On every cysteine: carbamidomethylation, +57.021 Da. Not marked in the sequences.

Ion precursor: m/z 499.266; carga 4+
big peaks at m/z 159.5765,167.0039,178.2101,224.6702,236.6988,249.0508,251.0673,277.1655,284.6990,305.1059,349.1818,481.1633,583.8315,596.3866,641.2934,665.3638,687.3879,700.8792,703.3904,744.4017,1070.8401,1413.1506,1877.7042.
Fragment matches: 349.18 [y(3)], 596.39 [b(6)], 583.83 [b(11)++], 665.36 [b(12)++], 700.88 [b(13)++], 744.40 [b(14)++], 641.29 [y(12)-H2O++]
Putative peptide: GLRVGLVEARDYASGTSSR
Reliability: 0.90
Runners-up: -
Formula: C83H140N28O29
Calculated monoisotopic mass: 1993.0341 Da
Bond coverage: 6 of 18
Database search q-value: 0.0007
Precursor neutral mass: 1993.035 Da
Residues the ladder does not order: G1-L6, V7-D11, G15-T16, S17-R19

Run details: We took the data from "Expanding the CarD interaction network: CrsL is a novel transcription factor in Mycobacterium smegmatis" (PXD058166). Sample source (organism): Mycolicibacterium smegmatis. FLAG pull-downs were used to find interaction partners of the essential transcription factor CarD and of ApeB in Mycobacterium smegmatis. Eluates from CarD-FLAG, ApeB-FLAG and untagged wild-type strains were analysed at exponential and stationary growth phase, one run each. Digested with trypsin. Spectra were acquired by HCD fragmentation; the instrument was Orbitrap Fusion Lumos.